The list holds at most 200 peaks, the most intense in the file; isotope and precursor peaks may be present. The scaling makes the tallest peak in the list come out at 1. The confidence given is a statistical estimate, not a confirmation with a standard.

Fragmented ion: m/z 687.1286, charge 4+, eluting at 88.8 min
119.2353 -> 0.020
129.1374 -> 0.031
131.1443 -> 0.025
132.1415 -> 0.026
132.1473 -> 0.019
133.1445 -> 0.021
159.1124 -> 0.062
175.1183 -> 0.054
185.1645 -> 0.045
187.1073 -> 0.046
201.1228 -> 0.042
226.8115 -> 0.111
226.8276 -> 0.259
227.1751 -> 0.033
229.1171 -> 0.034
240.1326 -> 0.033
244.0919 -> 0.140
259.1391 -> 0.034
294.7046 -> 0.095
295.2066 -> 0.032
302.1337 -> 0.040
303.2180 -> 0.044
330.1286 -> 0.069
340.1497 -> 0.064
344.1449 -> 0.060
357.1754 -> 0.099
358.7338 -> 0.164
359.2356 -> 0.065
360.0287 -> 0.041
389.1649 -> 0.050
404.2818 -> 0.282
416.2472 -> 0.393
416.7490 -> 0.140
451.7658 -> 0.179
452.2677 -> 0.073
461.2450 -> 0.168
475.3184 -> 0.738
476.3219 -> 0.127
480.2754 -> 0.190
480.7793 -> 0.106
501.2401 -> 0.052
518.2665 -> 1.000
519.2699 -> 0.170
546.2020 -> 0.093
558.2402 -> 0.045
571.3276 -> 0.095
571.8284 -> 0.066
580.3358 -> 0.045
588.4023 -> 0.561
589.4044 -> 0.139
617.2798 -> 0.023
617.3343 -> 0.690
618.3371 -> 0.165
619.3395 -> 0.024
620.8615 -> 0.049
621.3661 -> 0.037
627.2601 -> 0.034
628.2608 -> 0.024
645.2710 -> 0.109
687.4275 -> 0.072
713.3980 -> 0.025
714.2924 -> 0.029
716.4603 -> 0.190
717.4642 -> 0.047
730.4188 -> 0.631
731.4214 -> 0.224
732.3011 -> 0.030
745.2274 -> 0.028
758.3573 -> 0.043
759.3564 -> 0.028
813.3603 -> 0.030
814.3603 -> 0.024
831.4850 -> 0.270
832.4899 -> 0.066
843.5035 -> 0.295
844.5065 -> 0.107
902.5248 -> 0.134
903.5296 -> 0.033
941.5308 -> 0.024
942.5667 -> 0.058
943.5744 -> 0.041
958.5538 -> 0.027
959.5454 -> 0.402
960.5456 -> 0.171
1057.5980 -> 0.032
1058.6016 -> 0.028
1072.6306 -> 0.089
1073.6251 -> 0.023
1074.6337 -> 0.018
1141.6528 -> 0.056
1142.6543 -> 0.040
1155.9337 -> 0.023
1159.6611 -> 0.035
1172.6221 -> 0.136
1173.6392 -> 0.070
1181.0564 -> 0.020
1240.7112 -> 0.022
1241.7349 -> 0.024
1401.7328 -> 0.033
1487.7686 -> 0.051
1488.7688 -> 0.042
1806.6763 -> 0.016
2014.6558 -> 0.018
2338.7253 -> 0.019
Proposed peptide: (+304.21)-VALQDAGLSVSDIDDVILVGGQTR
Match confidence: 0.99
Monoisotopic mass: 2744.4881 Da
Precursor mass error: -1.0 ppm
Intensity explained: 72%
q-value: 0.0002
Precursor neutral mass: 2744.485 Da
Residues the ladder does not order: S11-I13, G21-T23
Peak labels:
mz,ion
129.14,reporter
131.14,reporter
132.14,reporter
132.15,reporter
133.14,reporter
159.11,int(SV-CO)
175.12,y1+
187.11,int(SV)
201.12,int(LS)
227.18,int(IL)
229.12,int(DI)
244.09,int(QD)
259.14,y2-NH3+
302.13,int(VSD)
330.13,int(DDV)
344.14,int(DID)
357.18,int(LQD)
389.16,int(SVSD)
404.28,b1+
461.25,y4+
475.32,b2+
476.32,b2+ isotope
501.24,y5-NH3+
518.27,y5+
519.27,y5+ isotope
588.40,b3+
589.40,b3+ isotope
617.33,y6+
618.34,y6+ isotope
619.34,y6+ 2nd isotope
713.40,y7-NH3+
716.46,b4+
717.46,b4+ isotope
730.42,y7+
731.42,y7+ isotope
831.49,b5+
832.49,b5+ isotope
843.50,y8+
844.51,y8+ isotope
902.52,b6+
903.53,b6+ isotope
941.53,b7-H2O+
942.57,y9+
943.57,y9+ isotope
959.55,b7+
960.55,b7+ isotope
1057.60,y10+
1058.60,y10+ isotope
1072.63,b8+
1073.63,b8+ isotope
1074.63,b8+ 2nd isotope
1141.65,b9-H2O+
1142.65,b9-H2O+ isotope
1159.66,b9+
1172.62,y11+
1240.71,b10-H2O+
1487.77,y14+
1488.77,y14+ isotope

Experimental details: Protease used: trypsin. The instrument used was Orbitrap Fusion Lumos.